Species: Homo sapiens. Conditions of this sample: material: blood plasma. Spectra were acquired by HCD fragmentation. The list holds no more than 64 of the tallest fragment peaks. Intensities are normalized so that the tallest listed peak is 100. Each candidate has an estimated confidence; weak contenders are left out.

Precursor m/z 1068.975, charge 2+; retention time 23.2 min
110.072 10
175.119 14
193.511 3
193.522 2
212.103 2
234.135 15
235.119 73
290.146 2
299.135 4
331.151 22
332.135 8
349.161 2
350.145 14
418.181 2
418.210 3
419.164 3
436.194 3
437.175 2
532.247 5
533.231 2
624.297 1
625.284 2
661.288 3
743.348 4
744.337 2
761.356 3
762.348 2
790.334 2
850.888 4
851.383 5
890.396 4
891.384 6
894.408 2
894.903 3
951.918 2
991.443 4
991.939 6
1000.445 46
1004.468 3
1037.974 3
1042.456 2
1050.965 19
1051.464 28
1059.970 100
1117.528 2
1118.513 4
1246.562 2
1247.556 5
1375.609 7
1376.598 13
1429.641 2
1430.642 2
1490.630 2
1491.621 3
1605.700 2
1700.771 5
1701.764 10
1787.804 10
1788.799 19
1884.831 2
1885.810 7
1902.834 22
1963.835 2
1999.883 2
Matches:
- HPNSPLDEENLTQ(+0.98)ENQDR (95%)
PTMs: deamidation on Q13
Calculated mass: 2135.9356 Da
Taxon: Homo sapiens
Precursor neutral mass: 2135.935 Da
Ion assignments:
| m/z | ion |
|---|---|
| 110.072 | imm. H |
| 175.119 | y1 |
| 212.103 | int PN |
| 235.119 | b2 |
| 290.146 | y2 |
| 299.135 | int PNS |
| 331.151 | b3-H2O |
| 332.135 | b3-NH3 |
| 349.161 | b3 |
| 418.181 | b4-H2O |
| 418.210 | y3 |
| 419.164 | b4-NH3 |
| 436.194 | b4 |
| 532.247 | y4 |
| 624.297 | int PNSPLD |
| 661.288 | y5 |
| 743.348 | b7-H2O |
| 744.337 | b7-NH3 |
| 761.356 | b7 |
| 790.334 | y6 |
| 851.383 | y14²⁺ |
| 890.396 | b8 |
| 891.384 | y7 |
| 894.903 | y15²⁺ |
| 951.918 | y16²⁺ |
| 991.443 | y17-H2O²⁺ |
| 991.939 | y17-NH3²⁺ |
| 1000.445 | y17²⁺ |
| 1004.468 | y8 |
| 1059.970 | parent-H2O²⁺ |
| 1118.513 | y9 |
| 1246.562 | b11 |
| 1247.556 | y10 |
| 1376.598 | y11 |
| 1491.621 | y12 |
| 1605.700 | b14 |
| 1701.764 | y14 |
| 1788.799 | y15 |
| 1884.831 | y16-H2O |
| 1885.810 | y16-NH3 |
| 1902.834 | y16 |
| 1999.883 | y17 |